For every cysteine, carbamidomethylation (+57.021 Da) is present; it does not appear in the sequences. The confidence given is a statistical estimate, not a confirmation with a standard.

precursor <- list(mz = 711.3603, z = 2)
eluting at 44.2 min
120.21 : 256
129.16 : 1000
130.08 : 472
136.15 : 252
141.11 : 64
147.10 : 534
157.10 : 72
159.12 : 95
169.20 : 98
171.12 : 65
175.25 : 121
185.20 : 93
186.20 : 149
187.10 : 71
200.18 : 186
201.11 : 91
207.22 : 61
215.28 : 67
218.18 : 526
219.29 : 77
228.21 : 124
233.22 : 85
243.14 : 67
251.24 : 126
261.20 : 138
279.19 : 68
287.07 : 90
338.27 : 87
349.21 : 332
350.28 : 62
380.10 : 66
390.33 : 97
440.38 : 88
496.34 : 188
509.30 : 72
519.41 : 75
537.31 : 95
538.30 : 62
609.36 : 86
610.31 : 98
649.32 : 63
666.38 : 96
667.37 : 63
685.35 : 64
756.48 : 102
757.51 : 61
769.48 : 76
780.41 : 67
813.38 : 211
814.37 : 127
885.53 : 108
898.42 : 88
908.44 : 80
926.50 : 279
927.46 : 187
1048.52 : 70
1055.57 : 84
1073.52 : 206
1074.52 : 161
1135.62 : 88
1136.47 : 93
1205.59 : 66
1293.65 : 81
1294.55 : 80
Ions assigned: none
Proposed sequence: unassigned

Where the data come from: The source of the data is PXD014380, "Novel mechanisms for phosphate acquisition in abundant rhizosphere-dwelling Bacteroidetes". The biological source of the sample is Flavobacterium sp. 316. Protein cleavage by trypsin. The instrument was Orbitrap Fusion ETD. The fragment scans are low resolution (about ±0.5 m/z).